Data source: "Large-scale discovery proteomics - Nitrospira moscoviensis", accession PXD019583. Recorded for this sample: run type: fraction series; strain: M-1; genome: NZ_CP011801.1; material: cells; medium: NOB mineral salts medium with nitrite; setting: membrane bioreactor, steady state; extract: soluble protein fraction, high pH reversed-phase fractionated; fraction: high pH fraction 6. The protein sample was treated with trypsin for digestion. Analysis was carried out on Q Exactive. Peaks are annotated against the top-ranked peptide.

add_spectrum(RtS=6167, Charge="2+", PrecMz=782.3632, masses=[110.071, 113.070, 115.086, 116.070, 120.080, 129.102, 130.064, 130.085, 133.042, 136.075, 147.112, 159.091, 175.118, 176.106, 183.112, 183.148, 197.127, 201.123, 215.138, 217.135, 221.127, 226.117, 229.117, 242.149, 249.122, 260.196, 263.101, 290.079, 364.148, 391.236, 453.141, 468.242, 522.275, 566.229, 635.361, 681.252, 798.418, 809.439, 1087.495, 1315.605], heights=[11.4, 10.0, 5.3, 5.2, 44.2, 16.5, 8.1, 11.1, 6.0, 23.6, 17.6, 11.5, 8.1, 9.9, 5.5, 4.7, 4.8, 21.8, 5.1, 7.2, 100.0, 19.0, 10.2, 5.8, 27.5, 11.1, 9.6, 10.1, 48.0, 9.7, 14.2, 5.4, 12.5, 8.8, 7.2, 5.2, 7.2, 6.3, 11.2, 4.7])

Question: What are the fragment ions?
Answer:
| m/z | ion |
|---|---|
| 147.112 | y(1) +K |
| 260.196 | y(2) +L |
| 391.236 | y(3) +M |
| 522.275 | y(4) +M |
| 635.361 | y(5) +L |
| 798.418 | y(6) +Y |
| 1087.495 | y(8) +C(+57.02)E |
| 1315.605 | y(10) +DI |
| 249.122 | b(2) +TF |
| 364.148 | b(3) +D |
| 129.102 | y(1)-H2O |
| 130.085 | y(1)-NH3 |
| 221.127 | a(2) |
| 201.123 | internal-DI-CO |
| 229.117 | internal-DI |
| 263.101 | internal-FD |
| 290.079 | internal-C(+57.02)E |
| 453.141 | internal-C(+57.02)EY |
| 566.229 | internal-IC(+57.02)EY |
| 120.080 | Imm-F |
| 133.042 | Imm-C(cam) |
| 136.075 | Imm-Y |

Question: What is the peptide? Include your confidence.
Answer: TFDIC(+57.02)EYLMMLK (confidence 0.99)

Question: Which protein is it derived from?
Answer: Putative Fe-S oxidoreductase (NITMOv2_4340, A0A0K2GIF4), residues 287 to 298.

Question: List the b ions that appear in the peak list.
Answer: b2 and b3.

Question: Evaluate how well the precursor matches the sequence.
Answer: Calculated m/z 782.3664 implies an error of -4.1 ppm.

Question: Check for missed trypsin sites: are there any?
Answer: None.